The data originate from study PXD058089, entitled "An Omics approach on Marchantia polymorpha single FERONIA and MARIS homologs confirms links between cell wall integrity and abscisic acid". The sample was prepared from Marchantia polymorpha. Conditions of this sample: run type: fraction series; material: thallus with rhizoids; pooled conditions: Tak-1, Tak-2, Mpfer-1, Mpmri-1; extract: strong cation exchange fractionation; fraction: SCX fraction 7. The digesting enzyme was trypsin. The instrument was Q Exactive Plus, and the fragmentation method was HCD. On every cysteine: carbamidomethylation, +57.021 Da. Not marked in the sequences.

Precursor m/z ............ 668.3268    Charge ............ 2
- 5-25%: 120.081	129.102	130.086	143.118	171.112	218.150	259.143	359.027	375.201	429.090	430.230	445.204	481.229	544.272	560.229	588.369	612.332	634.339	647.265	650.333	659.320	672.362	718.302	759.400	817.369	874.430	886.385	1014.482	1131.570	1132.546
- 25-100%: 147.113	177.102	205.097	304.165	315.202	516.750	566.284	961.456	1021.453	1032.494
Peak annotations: 147.113 y1+ +K, 218.150 y2+ +A, 315.202 y3+ +P, 430.230 y4+ +D, 544.272 y5+ +N, 672.362 y6+ +K, 759.400 y7+ +S, 874.430 y8+ +D, 961.456 y9+ +S, 481.229 y9++, 1032.494 y10+ +A, 516.750 y10++, 1131.570 y11+ +V, 566.284 y11++, 205.097 b2+ +GF, 304.165 b3+ +V, 375.201 b4+ +A, 1021.453 b10+, 129.102 y1-H2O+, 130.086 y1-NH3+, 1014.482 y10-H2O+, 445.204 b9-NH3++, 177.102 a2+, 659.320 p-H2O++, 143.118 int VA-CO, 171.112 int VA, 120.081 imm F
Peptide call: GFVASDSKNDPAK [probable]
Modifications: none
Monoisotopic mass: 1334.6466 Da
Bonds covered: 11 of 12
Neutral mass: 1334.639 Da